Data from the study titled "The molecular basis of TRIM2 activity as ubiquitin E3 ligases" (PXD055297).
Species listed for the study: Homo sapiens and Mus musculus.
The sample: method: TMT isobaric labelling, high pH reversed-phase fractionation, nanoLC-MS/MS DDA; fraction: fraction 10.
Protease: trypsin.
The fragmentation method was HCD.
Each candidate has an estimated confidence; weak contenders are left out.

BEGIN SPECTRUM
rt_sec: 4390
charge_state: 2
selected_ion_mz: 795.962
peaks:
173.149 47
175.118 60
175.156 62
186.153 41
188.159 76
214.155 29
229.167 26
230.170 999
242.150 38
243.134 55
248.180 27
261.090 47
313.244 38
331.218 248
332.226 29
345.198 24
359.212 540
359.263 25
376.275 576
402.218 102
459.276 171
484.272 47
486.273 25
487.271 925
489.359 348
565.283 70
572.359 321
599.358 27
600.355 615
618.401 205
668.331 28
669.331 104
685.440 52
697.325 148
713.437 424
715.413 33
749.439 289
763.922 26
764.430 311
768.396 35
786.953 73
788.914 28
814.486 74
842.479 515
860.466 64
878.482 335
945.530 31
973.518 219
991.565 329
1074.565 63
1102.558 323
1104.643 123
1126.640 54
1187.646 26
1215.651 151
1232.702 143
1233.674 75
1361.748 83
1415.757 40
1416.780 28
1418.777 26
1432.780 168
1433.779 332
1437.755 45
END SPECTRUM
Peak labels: {"376.28": "y1", "489.36": "y2", "618.40": "y3", "749.44": "y4", "878.48": "y5", "991.57": "y6", "1104.64": "y7", "1232.70": "y8", "359.21": "b1", "487.27": "b2", "600.36": "b3", "713.44": "b4", "842.48": "b5", "973.52": "b6", "1102.56": "b7", "1215.65": "b8", "860.47": "y5-18", "331.22": "a1", "459.28": "a2", "572.36": "a3", "685.44": "a4", "814.49": "a5", "945.53": "a6", "1074.57": "a7", "1187.65": "a8", "786.95": "p-18^2", "214.16": "int. QI-28", "242.15": "int. QI", "243.13": "int. IE", "261.09": "int. EM", "484.27": "int. QIIE", "230.17": "whole tag"}
First choice: [TMT6plex]-EQIIEMELK[TMT6plex] (0.99)
Modifications: a TMT 6/10/11-plex tag on the N-terminus and a TMT 6/10/11-plex tag on K9; Chemical formula: C65[13C]8H125N13[15N]2O21S; Explained intensity: 79%; Bonds covered: 8 of 8; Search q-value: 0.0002; Organism: Mus musculus; Stretches of unproven order: none